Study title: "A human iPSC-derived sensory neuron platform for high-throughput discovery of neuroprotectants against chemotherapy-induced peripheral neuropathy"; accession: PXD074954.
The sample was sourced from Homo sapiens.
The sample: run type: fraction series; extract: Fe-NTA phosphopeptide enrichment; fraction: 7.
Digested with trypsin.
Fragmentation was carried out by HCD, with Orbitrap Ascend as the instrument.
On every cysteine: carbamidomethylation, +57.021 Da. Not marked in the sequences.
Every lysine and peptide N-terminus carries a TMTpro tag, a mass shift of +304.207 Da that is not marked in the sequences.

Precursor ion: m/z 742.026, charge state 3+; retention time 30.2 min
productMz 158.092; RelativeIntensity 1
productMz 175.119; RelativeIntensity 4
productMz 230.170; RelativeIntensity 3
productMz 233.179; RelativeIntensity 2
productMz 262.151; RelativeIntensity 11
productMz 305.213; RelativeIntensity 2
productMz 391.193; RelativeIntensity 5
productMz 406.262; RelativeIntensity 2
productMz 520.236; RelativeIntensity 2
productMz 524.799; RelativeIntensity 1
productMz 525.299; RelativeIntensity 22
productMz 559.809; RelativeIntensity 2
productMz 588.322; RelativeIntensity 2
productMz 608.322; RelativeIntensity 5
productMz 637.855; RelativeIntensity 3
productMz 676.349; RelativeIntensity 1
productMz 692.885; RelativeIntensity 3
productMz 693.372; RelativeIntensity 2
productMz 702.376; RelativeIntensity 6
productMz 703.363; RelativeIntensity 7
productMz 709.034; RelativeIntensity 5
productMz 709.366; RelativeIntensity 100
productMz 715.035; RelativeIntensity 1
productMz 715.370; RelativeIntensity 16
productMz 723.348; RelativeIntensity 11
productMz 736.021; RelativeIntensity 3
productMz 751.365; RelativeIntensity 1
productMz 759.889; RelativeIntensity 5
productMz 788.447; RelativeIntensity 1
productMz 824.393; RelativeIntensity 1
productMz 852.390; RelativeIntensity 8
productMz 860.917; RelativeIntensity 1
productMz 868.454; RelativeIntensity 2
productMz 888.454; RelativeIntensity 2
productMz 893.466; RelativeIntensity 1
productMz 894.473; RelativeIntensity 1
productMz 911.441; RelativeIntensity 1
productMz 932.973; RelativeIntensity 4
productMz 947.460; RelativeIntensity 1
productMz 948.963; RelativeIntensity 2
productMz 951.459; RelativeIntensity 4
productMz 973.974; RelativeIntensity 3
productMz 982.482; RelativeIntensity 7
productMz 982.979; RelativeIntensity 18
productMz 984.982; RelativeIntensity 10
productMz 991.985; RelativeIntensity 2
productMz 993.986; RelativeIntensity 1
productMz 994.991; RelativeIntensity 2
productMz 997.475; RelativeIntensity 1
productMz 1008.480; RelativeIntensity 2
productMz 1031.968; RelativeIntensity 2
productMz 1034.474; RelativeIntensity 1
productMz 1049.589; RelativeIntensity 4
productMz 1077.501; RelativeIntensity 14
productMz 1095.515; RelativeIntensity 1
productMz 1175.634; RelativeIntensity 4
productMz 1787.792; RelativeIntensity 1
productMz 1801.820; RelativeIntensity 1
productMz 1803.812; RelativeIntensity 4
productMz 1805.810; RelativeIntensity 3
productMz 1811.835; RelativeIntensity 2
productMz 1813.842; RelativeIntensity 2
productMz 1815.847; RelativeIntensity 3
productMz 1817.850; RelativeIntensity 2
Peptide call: TSDDEVGS(+79.97)PKEESR
Confidence in the match: 99%
Modified residues: phosphorylation on S8 | Molecular formula: C76[13C]14H149N20[15N]4O38P | Calculated monoisotopic mass: 2223.0553 Da | Matched intensity: 66% | Protein match: Aftiphilin (AFTPH, Q6ULP2) | Observed mass: 2223.056 Da | Order taken from the database: S2-D3, P9-K10
Identified fragments: {"precursor-H3PO4+++": 709.366, "y6++": 525.299, "b8-H3PO4+": 1077.501, "y2+": 262.151, "b4+": 723.348, "b5+": 852.390, "y10-H3PO4++": 702.376, "b3+": 608.322, "y3+": 391.193, "y11-H3PO4++": 759.889, "b6+": 951.459, "y1+": 175.119, "y8-H3PO4+": 1175.634, "y6+": 1049.589, "b12-H3PO4++": 932.973, "precursor-H2O+++": 736.021, "y9-H3PO4++": 637.855, "b1+": 406.262, "b11-H3PO4++": 868.454, "y4+": 520.236, "y8-H3PO4++": 588.322, "b7+": 1008.480, "intact tag": 305.213, "y7-H3PO4++": 559.809, "PKEE internal": 788.447, "y13-H3PO4++": 860.917, "y1-NH3+": 158.092, "y10++": 751.365, "a5+": 824.393}